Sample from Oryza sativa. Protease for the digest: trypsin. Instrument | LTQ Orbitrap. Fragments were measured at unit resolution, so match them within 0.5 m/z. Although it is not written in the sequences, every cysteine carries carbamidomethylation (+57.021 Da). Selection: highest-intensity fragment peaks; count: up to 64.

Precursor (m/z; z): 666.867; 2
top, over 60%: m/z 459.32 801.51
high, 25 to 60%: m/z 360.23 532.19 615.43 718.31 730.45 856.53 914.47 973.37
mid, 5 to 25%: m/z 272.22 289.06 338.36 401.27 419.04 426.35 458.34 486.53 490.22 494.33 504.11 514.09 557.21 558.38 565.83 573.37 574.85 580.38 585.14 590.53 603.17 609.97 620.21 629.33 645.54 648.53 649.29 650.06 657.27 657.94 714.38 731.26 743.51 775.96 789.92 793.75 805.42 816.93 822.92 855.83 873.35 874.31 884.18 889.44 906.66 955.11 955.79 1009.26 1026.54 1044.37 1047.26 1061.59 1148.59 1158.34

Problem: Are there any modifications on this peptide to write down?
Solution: Negative.

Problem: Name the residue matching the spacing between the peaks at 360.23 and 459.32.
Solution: The match is valine (V): gap 99.09, residue mass 99.07.

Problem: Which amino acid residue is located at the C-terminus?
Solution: Arginine (R).

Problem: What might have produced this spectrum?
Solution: IASFLADGVVANR (99%)

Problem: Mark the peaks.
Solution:
  289.06 y2
  360.23 y3
  419.04 b4
  459.32 y4
  504.11 a5
  514.09 b5-H2O
  532.19 b5
  558.38 y5
  574.85 y11²⁺
  585.14 b6-H2O
  603.17 b6
  615.43 y6
  657.94 p-H2O²⁺
  718.31 b7
  730.45 y7
  731.26 y7 iso1
  801.51 y8
  856.53 b9-H2O
  874.31 b9
  914.47 y9
  973.37 b10
  1026.54 b11-H2O
  1044.37 b11
  1061.59 y10
  1148.59 y11
  1158.34 b12

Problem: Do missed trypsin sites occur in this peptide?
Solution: The peptide contains none.

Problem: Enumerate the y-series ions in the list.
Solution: y2, y3, y4, y5, y6, y7, y8, y9, y10 and y11.

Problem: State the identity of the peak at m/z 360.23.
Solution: Ion: y3. m/z: 360.23. Corresponds to the last 3 residues (ANR), charge 1+.